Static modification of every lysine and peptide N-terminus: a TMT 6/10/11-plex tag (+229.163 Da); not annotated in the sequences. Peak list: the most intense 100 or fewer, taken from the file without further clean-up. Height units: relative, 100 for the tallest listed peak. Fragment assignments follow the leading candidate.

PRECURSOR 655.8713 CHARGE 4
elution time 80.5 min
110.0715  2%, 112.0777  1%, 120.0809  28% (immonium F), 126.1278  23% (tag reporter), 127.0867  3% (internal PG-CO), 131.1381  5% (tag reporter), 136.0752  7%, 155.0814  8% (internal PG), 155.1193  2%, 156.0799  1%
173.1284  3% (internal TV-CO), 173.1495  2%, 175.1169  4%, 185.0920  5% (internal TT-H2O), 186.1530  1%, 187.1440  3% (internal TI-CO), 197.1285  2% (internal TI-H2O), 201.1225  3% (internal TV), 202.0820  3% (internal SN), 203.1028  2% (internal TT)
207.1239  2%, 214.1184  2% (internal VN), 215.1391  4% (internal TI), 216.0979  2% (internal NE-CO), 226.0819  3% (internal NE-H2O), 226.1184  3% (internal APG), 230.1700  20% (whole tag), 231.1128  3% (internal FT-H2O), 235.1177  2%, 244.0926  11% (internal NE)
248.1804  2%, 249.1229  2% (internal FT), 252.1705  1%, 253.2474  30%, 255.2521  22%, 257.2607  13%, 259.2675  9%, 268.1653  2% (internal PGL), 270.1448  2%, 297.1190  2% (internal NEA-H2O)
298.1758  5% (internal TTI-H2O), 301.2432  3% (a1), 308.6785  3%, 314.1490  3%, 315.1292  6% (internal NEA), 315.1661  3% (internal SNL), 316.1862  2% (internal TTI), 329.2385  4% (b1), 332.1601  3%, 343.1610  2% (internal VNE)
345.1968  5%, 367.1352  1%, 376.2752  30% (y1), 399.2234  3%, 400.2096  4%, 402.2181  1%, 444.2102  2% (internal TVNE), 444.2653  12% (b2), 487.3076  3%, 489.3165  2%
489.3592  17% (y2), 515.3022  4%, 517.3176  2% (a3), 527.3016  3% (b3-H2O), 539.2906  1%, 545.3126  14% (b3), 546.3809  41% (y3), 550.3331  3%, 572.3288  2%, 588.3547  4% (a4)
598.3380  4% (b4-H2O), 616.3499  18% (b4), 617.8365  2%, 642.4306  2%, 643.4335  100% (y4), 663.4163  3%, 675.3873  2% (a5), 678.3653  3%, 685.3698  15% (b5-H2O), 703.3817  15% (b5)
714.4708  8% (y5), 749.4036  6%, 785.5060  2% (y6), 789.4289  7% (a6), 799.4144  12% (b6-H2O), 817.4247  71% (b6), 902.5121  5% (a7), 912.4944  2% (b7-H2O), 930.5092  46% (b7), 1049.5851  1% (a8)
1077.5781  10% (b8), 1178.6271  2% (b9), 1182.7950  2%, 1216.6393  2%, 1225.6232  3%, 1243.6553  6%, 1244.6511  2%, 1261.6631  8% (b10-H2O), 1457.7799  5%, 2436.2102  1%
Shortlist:
#1 VDTASNLFTTITVNEAAPGLK (secure)
PTMs: only the fixed ones | Formula: C111[13C]8H196N26[15N]2O37 | Monoisotopic mass: 2619.4525 Da | Explained intensity: 78% | Cleavages seen: 15 of 20 | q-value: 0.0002 | Protein match: Mitochondrial porin (KIW84_011940, A0A9D5BGC6) | Position in protein: 71-91 | Protein's organism: Pisum sativum | Observed mass: 2619.456 Da

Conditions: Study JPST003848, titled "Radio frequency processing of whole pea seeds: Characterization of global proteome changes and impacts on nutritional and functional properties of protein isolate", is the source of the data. The sample material stems from Lathyrus oleraceus subsp. oleraceus. Experimental condition: material: seed protein isolate. Proteins were cut into peptides with trypsin. Data acquired on Q Exactive.